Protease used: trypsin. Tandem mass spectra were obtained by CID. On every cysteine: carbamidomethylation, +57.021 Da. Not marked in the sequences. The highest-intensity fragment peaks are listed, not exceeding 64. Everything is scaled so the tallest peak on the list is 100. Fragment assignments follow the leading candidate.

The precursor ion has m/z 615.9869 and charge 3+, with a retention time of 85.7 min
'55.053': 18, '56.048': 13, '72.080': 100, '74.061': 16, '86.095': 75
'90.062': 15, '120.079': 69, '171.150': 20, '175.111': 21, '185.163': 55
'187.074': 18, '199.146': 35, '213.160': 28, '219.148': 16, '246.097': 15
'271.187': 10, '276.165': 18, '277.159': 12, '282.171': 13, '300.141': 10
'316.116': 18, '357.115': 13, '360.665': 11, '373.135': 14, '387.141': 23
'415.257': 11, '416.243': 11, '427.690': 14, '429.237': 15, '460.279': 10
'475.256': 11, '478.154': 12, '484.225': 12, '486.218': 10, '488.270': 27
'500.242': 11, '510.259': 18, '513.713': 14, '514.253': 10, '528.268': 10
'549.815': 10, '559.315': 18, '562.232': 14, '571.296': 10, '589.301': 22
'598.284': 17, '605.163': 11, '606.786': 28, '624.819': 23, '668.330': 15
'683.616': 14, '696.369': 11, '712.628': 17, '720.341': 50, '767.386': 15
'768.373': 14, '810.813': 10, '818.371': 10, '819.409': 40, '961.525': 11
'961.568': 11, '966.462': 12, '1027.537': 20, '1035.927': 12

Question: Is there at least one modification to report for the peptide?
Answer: No, none.

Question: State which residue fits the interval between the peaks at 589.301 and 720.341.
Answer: The separation is 131.040, consistent with methionine (M) at residue mass 131.040.

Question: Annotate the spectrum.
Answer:
y2 +TR: 276.165
y4 +QA: 475.256
y5 +N: 589.301
y6 +M: 720.341
y7 +V: 819.409
b2 +VI: 213.160
b5 +ADE: 528.268
b8 +APA: 767.386
b10 +LF: 1027.537
y5-18: 571.296
b5-18: 510.259
a2: 185.163
Imm-V: 72.080
Imm-L/I: 86.095
Imm-F: 120.079

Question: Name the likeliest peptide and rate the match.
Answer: VIADEAPALFVMNQATR
Probability: 99%